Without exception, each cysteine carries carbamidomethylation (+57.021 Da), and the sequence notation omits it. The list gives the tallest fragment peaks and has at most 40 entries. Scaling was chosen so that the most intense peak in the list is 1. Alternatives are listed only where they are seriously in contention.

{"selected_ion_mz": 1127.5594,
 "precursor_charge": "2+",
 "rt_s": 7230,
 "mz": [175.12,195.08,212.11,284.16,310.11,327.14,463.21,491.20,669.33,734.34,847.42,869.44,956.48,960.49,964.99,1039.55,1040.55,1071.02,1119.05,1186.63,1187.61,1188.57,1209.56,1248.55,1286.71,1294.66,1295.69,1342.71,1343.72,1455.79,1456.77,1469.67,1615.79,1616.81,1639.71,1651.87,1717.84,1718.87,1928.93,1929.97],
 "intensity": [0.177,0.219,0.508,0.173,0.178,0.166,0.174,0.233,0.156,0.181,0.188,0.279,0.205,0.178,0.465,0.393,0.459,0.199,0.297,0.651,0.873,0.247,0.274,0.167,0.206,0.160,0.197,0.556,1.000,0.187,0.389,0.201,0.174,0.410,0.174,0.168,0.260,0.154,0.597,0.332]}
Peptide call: NPDPNTCLGVFGLSLYTTER 99%
PTMs: only the fixed ones; Formula: C98H152N26O33S; Mass error: +13.6 ppm; Intensity explained: 36%; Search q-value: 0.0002; Protein: Transformer-2 protein homolog alpha (TRA2A, Q13595); Residues: 114-133; Organism: Homo sapiens; Observed mass: 2253.104 Da; Peptide ends: one end was not made by the enzyme
Fragment matches: y1 175.12, b2-NH3 195.08, b2 212.11, b3-NH3 310.11, b3 327.14, y5 669.33, y7 869.44, y9 1039.55, y9 M+1 1040.55, prec-NH3²⁺ 1119.05, y10 1186.63, y12 1342.71, y13 1455.79, y14 1615.79

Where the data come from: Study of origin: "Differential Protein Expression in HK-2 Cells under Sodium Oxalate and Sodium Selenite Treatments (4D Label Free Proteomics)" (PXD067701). Biological source: Homo sapiens. Recorded for this sample: strain: HK-2; material: cells. The digesting enzyme was trypsin. MS/MS on Q Exactive, fragmentation by HCD.